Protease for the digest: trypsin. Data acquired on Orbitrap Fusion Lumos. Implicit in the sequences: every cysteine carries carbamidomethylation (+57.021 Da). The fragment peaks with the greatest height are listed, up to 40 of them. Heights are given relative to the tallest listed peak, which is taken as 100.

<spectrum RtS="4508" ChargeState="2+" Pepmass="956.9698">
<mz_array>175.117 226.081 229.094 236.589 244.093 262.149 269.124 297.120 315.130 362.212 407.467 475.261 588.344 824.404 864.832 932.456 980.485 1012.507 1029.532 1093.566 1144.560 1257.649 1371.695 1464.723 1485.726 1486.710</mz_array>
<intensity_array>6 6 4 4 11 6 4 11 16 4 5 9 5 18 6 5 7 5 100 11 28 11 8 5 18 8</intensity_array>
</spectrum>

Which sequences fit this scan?
ENALNNLDPNTELNVSR (99%)

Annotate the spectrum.
175.12 y1+
226.08 b2-H2O+
229.09 internal-NN
244.09 b2+
262.15 y2+
297.12 b3-H2O+
315.13 b3+
475.26 y4+
588.34 y5+
1012.51 y9-NH3+
1029.53 y9+
1144.56 y10+
1257.65 y11+
1371.70 y12+
1485.73 y13+

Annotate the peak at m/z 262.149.
m/z 262.149, ion y2+, the last 2 residues (SR), charge 1+.

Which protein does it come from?
Dystrobrevin alpha (DTNA, Q9Y4J8), residues 64 to 80.

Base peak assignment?
m/z 1029.532 is identified as y9+, representing the last 9 residues (PNTELNVSR), charge 1+.